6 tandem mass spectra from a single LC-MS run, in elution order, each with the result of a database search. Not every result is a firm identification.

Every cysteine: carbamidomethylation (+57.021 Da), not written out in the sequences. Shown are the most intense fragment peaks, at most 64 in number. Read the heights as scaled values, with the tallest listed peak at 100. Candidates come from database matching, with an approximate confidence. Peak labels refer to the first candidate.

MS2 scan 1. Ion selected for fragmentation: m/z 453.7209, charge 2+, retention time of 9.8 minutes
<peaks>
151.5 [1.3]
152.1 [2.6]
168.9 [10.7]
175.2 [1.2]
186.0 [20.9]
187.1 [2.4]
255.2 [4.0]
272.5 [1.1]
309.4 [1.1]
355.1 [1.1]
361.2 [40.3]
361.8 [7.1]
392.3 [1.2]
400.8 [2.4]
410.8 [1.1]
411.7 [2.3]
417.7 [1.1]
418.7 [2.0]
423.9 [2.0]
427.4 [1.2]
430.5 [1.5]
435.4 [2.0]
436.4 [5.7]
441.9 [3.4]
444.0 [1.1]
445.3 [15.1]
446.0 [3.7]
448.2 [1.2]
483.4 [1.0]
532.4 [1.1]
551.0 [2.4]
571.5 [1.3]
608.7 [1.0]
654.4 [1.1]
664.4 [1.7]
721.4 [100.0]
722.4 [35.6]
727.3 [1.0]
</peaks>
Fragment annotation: -
Sequence: none found

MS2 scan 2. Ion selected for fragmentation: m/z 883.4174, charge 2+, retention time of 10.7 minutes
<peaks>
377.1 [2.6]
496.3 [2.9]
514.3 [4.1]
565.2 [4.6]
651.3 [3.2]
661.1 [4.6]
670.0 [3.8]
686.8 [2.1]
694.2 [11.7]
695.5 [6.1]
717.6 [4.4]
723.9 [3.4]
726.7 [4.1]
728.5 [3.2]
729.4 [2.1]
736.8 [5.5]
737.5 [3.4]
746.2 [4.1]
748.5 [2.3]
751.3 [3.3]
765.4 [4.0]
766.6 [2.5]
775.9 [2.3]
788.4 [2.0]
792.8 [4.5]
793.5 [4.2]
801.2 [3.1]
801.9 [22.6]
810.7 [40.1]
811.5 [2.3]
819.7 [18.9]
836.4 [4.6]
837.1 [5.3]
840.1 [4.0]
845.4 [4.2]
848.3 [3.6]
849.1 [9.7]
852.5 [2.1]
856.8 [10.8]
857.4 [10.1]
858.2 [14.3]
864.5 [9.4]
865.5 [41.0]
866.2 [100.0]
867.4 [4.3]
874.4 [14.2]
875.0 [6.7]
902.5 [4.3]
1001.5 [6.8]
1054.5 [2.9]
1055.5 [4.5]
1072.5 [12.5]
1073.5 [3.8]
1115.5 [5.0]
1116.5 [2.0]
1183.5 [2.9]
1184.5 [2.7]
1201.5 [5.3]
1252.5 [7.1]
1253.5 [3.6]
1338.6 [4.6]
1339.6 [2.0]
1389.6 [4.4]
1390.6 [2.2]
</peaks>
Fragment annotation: -
Sequence: none found

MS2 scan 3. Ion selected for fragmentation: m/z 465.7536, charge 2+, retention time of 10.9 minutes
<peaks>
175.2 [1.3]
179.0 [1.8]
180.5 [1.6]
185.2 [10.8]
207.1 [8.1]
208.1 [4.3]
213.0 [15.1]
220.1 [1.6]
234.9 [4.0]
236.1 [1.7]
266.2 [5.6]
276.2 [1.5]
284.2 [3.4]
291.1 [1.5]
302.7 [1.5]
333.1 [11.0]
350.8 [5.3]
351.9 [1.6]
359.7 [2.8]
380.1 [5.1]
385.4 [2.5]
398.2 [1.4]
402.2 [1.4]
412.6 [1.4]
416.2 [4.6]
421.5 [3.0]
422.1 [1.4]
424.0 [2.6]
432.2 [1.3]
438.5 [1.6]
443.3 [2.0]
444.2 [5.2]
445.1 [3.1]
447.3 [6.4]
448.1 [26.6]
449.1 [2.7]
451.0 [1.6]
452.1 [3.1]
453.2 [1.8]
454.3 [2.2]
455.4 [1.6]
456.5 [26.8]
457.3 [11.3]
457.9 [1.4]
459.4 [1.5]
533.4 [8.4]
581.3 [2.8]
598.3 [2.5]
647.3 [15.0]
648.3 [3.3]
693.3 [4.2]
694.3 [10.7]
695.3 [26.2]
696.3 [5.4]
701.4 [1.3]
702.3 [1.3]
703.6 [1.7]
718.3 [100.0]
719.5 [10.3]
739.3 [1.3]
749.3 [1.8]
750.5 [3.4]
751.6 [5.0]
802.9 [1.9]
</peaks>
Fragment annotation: 185.2 (a2), 213.0 (b2), 266.2 (b3-18), 284.2 (b3), 333.1 (y3), 359.7 (y7^2), 380.1 (b4-18), 416.2 (y8^2), 444.2 (y4-18), 452.1 (b5-17), 456.5 (precursor-18^2), 533.4 (y5), 581.3 (b6-17), 598.3 (b6), 647.3 (y6), 648.3 (y6 M+1), 718.3 (y7), 719.5 (y7 M+1)
Sequence: VIANAEGTR
Estimated confidence: very high, 99%
Explained intensity: 57%
Backbone bonds with an ion: 5 of 8

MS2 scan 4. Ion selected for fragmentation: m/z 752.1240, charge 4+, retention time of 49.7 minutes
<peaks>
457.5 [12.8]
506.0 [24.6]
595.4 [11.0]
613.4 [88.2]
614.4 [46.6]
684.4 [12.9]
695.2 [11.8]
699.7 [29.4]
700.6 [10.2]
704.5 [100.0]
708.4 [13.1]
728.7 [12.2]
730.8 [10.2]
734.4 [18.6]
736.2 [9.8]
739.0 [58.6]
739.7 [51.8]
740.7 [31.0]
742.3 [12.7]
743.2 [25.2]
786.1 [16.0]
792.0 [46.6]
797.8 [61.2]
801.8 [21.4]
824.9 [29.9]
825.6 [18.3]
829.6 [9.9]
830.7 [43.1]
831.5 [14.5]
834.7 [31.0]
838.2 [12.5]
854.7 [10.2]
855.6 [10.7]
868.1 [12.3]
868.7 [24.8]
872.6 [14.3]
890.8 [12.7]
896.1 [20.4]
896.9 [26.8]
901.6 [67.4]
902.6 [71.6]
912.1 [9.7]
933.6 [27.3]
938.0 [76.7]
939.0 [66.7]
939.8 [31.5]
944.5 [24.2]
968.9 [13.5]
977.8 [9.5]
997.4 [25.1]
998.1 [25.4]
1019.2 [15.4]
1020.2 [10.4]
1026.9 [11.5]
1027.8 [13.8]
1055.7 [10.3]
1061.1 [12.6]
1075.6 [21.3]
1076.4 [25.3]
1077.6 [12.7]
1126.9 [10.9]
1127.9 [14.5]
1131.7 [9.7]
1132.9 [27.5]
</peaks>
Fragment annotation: -
Sequence: unknown

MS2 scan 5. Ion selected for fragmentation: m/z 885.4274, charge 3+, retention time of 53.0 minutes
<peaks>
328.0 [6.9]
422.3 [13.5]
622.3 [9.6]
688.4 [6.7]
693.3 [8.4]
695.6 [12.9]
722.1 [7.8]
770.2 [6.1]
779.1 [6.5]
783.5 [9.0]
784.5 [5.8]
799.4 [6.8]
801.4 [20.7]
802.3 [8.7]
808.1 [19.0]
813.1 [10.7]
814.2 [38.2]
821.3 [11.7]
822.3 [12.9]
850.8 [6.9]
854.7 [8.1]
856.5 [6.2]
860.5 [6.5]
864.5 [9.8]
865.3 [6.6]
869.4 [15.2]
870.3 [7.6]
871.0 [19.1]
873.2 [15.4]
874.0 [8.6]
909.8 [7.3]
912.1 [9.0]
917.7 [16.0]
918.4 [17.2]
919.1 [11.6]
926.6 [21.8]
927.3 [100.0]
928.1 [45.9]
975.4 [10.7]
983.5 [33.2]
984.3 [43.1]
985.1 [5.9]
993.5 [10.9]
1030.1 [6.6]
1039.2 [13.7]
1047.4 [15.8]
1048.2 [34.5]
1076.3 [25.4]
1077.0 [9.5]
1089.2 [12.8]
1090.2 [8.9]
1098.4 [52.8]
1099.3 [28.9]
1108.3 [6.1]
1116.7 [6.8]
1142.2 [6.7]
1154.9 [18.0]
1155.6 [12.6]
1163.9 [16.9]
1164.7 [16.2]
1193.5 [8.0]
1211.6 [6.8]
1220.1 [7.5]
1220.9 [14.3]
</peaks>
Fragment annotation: -
Sequence: not identified

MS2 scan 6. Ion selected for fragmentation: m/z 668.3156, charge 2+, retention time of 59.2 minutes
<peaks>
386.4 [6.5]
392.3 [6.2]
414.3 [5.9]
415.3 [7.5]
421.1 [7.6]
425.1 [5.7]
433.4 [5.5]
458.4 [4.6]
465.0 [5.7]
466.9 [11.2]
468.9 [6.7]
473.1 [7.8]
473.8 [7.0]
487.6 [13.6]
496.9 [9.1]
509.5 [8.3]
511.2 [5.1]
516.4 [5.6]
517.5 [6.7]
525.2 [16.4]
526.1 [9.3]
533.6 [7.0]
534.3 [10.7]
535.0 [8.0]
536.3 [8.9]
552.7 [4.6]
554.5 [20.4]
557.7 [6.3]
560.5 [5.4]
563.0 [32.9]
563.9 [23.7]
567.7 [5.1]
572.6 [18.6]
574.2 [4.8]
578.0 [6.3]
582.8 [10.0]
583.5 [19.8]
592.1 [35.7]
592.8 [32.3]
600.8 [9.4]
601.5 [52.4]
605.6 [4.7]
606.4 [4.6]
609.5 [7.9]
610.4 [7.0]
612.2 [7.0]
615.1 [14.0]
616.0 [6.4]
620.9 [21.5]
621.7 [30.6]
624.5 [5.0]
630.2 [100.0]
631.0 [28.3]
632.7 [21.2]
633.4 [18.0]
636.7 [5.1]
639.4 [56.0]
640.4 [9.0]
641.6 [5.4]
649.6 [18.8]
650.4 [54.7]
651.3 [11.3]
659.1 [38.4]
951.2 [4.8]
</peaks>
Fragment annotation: -
Sequence: unknown

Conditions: Derived from Schizosaccharomyces pombe. Affinity co-purification of the Dri1-Rhs1 complex versus mock purification; LC-MS/MS on an LTQ Orbitrap. Conditions of this sample: treatment: mock pull-down. The protein sample was treated with trypsin for digestion. Mass spectrometer used: LTQ Orbitrap. Low-resolution MS/MS; allow 0.5 m/z on fragment masses.